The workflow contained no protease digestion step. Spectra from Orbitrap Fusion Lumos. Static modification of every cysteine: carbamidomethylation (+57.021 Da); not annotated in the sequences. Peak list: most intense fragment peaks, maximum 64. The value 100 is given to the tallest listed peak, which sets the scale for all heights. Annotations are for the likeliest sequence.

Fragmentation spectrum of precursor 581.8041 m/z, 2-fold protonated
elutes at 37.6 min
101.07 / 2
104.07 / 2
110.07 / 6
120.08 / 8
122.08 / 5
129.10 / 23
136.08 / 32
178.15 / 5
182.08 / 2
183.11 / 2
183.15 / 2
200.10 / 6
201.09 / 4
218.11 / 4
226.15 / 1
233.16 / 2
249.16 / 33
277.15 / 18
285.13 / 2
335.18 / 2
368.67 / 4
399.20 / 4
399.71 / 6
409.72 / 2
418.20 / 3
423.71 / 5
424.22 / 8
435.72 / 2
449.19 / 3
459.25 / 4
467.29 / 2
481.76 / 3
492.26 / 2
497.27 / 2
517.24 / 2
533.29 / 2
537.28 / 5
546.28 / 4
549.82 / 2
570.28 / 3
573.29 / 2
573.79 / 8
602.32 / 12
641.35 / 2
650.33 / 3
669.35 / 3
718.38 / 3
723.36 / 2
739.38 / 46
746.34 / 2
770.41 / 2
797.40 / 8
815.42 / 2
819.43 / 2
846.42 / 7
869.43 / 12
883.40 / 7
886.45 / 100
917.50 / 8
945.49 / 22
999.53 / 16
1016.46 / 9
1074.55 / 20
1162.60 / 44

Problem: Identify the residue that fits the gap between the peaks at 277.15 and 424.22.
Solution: The spacing of 147.07 matches phenylalanine (F), whose residue mass is 147.07.

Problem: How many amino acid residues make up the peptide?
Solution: It has 9 residues.

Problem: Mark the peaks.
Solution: 101.07 immonium Q; 110.07 immonium H; 120.08 immonium F; 136.08 immonium Y; 200.10 y2-H2O; 201.09 y2-NH3; 218.11 y2; 249.16 a2; 277.15 b2; 285.13 internal FH; 423.71 b6^2; 424.22 b3; 537.28 b8^2; 570.28 internal FHRE; 573.29 precursor-NH3^2; 602.32 y5; 739.38 y6; 846.42 b6; 869.43 y7-NH3; 886.45 y7; 917.50 a7; 945.49 b7; 999.53 y8; 1162.60 precursor

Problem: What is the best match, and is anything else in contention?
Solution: YLFHREVQA
Probability correct: 99%

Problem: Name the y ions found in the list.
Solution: y2, y5, y6, y7 and y8.

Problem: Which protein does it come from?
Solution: Protein BANP (BANP, Q8N9N5, Homo sapiens), residues 258 to 266.

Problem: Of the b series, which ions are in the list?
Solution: b2, b3, b6, b7 and b8.

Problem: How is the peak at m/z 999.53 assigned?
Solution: m/z 999.53 is due to y8, that is, the last 8 residues (LFHREVQA), charge 1+.